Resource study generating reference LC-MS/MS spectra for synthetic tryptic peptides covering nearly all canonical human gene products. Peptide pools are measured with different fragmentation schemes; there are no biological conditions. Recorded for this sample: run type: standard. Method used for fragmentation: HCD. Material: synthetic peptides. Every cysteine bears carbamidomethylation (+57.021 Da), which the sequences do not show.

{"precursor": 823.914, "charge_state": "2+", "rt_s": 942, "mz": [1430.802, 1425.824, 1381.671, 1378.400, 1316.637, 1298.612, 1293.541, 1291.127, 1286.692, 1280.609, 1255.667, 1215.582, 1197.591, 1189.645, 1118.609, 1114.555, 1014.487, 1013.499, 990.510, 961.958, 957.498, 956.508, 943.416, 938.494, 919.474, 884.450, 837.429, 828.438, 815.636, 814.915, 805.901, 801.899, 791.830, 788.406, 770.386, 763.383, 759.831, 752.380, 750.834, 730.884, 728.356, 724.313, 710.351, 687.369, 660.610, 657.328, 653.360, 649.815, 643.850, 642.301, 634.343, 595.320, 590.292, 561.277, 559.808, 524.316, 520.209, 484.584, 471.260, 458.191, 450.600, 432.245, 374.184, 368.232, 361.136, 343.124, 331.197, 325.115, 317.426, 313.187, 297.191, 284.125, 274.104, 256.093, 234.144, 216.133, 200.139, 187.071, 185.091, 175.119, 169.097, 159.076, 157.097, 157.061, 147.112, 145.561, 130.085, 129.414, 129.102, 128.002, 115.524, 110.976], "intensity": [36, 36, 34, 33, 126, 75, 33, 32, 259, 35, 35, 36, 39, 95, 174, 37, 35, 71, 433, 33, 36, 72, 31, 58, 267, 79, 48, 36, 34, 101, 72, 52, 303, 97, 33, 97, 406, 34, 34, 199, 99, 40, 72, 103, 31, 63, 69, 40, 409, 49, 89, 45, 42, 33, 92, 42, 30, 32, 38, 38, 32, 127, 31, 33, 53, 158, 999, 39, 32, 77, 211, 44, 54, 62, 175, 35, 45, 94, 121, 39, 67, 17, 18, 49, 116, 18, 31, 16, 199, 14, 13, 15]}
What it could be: {"ADSSPAKAGVETTTPSK": "99%"}
Modified residues: none
Chemical formula: C68H115N19O28
Intensity explained: 72%
Residues whose order the peaks leave open: G9-V10
Annotated peaks: y_1 = 147.112; y_2 = 234.144; y_3 = 331.197; y_4 = 432.245; y_6 = 634.343; y_7 = 763.383; y_9 = 919.474; y_10 = 990.510; y_11 = 1118.609; y_11^2+ = 559.808; y_12 = 1189.645; y_12^2+ = 595.320; y_13 = 1286.692; y_13^2+ = 643.850; y_14^2+ = 687.369; y_15^2+ = 730.884; y_16^2+ = 788.406; b_2 = 187.071; b_3 = 274.104; b_4 = 361.136; b_5 = 458.191; b_7 = 657.328; b_8 = 728.356; b_10 = 884.450; b_11 = 1013.499; b_12 = 1114.555; b_13 = 1215.582; b_14 = 1316.637; y_1-H2O = 129.102; y_1-NH3 = 130.085; y_2-H2O = 216.133; y_3-H2O = 313.187; b_3-H2O = 256.093; b_4-H2O = 343.124; b_8-H2O = 710.351; b_13-H2O = 1197.591; b_14-H2O = 1298.612; b_14-H2O^2+ = 649.815; a_2 = 159.076; p-H2O^2+ = 814.915; internal-GV = 157.097; internal-PA = 169.097; internal-SP = 185.091; internal-AK = 200.139; internal-PAK = 297.191; internal-PAKA = 368.232; internal-PAKAGV = 524.316